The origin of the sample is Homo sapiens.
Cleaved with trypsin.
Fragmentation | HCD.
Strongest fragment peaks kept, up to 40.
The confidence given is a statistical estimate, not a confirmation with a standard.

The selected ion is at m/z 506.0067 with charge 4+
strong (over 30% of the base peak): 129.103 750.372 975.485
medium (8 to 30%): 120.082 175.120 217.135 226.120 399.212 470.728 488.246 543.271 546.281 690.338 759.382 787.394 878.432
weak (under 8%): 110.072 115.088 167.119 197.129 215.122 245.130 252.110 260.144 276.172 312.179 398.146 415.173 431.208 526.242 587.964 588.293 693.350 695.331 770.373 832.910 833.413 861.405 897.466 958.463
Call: MKPFKYNHPQGFFSHR
Posterior probability: 0.99
Alternative assignments: nothing close
Modified residues: none
Calculated mass: 2019.9890 Da
Share of listed intensity explained: 69%
Cleavages seen: 12 of 15
Residues whose order the peaks leave open: M1-K2, Y6-H8
Annotation: {"y1": 175.120, "y2": 312.179, "y3": 399.212, "y4": 546.281, "y5": 693.350, "y6": 750.372, "y7": 878.432, "y8": 975.485, "y8^2": 488.246, "y11^2": 695.331, "y12^2": 759.382, "y13^2": 832.910, "y14^3": 587.964, "b2": 260.144, "y7-NH3": 861.405, "y7-NH3^2": 431.208, "y8-NH3": 958.463, "internal-PF-CO": 217.135, "internal-PQ": 226.120, "internal-PF": 245.130, "internal-NH": 252.110, "internal-FK": 276.172, "internal-YNH": 415.173, "internal-KYNH": 543.271, "internal-PFKYNH": 787.394, "Imm-H": 110.072, "Imm-F": 120.082, "y14^3 M+1": 588.293, "y13^2 M+1": 833.413}